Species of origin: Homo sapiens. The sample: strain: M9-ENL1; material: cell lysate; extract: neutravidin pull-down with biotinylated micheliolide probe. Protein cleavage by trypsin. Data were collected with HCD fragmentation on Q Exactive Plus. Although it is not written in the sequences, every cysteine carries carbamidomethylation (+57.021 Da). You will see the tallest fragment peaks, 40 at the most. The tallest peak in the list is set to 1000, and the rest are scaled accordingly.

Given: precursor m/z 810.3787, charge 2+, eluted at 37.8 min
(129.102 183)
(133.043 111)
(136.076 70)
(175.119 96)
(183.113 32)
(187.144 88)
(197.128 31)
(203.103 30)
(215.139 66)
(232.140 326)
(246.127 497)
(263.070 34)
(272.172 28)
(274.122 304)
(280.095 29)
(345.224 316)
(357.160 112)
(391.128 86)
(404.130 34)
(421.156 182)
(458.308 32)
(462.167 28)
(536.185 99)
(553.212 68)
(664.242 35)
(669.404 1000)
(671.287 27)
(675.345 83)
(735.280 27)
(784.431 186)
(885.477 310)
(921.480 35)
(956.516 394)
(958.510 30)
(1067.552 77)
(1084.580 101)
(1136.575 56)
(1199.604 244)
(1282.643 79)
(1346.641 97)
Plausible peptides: {"CLM[+15.9949]DQATDPNILGR": "99%"}
Modified residues: oxidation on M3
Elemental formula: C65H110N20O24S2
Monoisotopic mass: 1618.7443 Da
Precursor mass error: -0.9 ppm
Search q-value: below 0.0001
Residues whose order the peaks leave open: C1-L2, P9-N10
Fragment matches: 669.404 is y6, 246.127 is a2, 956.516 is y9, 232.140 is y2, 345.224 is y3, 885.477 is y8, 274.122 is b2, 1199.604 is y11, 784.431 is y7, 421.156 is b3, 357.160 is b3-CH4SO, 133.043 is a1, 1084.580 is y10, 536.185 is b4, 1346.641 is y12, 175.119 is y1, 391.128 is int(M[+15.9949]DQ), 1282.643 is y12-CH4SO, 1067.552 is y10-NH3, 664.242 is b5, 263.070 is int(M[+15.9949]D), 458.308 is y4, 462.167 is int(M[+15.9949]DQA), 735.280 is b6